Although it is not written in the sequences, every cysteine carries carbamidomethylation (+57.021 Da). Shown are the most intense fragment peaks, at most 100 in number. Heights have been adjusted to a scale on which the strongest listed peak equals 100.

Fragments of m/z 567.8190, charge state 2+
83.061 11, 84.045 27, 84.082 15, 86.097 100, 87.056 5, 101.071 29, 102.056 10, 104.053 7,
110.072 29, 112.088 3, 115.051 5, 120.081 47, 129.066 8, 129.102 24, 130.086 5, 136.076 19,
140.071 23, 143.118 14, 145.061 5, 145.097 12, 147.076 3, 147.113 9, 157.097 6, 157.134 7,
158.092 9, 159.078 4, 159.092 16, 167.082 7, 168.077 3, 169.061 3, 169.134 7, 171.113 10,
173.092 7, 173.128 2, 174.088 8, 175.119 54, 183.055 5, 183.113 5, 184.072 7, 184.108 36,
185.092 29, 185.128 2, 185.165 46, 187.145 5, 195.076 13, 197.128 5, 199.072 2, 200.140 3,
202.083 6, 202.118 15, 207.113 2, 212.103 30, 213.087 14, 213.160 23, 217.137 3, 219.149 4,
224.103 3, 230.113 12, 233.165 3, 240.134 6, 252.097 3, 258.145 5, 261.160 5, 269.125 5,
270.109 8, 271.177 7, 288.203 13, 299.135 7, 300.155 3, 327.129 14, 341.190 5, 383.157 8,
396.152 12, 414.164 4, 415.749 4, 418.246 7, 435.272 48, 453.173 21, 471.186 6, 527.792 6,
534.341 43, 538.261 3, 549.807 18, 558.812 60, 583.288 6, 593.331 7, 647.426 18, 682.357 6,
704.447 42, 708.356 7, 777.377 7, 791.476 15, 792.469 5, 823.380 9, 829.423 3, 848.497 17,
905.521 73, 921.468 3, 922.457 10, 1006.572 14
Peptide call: QTGGSGLVFLR
Estimated confidence: secure, 99%
Runners-up: none
Modifications: none
Molecular formula: C50H83N15O15
Calculated monoisotopic mass: 1133.6193 Da
Explained intensity: 65%
Order not shown by the fragments: none
Marked peaks:
y1 175.119
y2 288.203
y3 435.272
y4 534.341
y5 647.426
y6 704.447
y7 791.476
y8 848.497
y9 905.521
y10 1006.572
b2 230.113
y1-NH3 158.092
y2-NH3 271.177
y3-NH3 418.246
y8-H2O^2+ 415.749
b2-H2O 212.103
b2-NH3 213.087
b3-H2O 269.125
b3-NH3 270.109
b4-NH3 327.129
b5-NH3 414.164
b6-NH3 471.186
b7-H2O 583.288
b8-H2O 682.357
b9-H2O 829.423
a1 101.071
a2 202.118
p-H2O^2+ 558.812
internal-GG-CO 87.056
internal-GG 115.051
internal-GL-CO 143.118
internal-GS 145.061
internal-TG 159.078
internal-GL 171.113
internal-GGS-H2O 184.072
internal-LV-CO 185.165
internal-GGS 202.083
internal-LV 213.160
internal-FL-CO 233.165
internal-SGL-H2O 240.134
internal-SGL 258.145
internal-FL 261.160
immonium Q-NH3 84.045
immonium L/I 86.097
immonium R-NH3 112.088
immonium F 120.081

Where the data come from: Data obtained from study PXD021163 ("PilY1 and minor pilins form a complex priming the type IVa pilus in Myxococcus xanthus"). The sample was sourced from Myxococcus xanthus DK 1622. Sample details: strain: DK1622 derivative. Proteolytic enzyme: trypsin. Instrument of acquisition: Q Exactive.